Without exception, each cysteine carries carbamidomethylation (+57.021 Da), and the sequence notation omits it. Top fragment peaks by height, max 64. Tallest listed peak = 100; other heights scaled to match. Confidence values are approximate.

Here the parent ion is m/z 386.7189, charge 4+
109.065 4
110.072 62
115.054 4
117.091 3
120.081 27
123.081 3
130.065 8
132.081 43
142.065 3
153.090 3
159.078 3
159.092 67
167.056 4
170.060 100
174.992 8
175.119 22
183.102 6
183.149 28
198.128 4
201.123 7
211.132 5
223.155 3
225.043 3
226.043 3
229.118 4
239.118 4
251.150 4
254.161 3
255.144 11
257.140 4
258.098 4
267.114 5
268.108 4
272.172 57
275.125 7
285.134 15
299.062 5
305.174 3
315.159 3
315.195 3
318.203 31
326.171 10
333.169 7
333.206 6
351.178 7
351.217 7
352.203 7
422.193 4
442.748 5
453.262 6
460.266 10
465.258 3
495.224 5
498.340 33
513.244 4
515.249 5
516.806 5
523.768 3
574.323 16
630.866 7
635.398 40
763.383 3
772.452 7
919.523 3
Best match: WPIDLFHHLLPR
Conf.: very high
Theoretical neutral mass: 1542.8460 Da
Organism: Salmo salar
Order taken from the database: none
Matched peaks: 175.119 -> y1, 272.172 -> y2, 498.340 -> y4, 635.398 -> y5, 318.203 -> y5^2+, 772.452 -> y6, 919.523 -> y7, 460.266 -> y7^2+, 516.806 -> y8^2+, 574.323 -> y9^2+, 630.866 -> y10^2+, 453.262 -> y11^3+, 523.768 -> b8^2+, 254.161 -> y2-18, 255.144 -> y2-17, 201.123 -> ID-28 internal, 223.155 -> HL-28 internal, 229.118 -> ID internal, 251.150 -> HL internal, 257.140 -> FH-28 internal, 275.125 -> HH internal, 285.134 -> FH internal, 326.171 -> PID internal, 422.193 -> FHH internal, 513.244 -> DLFH internal, 110.072 -> Imm-H, 120.081 -> Imm-F, 159.092 -> Imm-W

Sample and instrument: Sampled organism(s): Salmo salar. The sample: material: blood serum. The proteins had been digested by trypsin. Tandem mass spectra were obtained on Q Exactive by means of HCD fragmentation.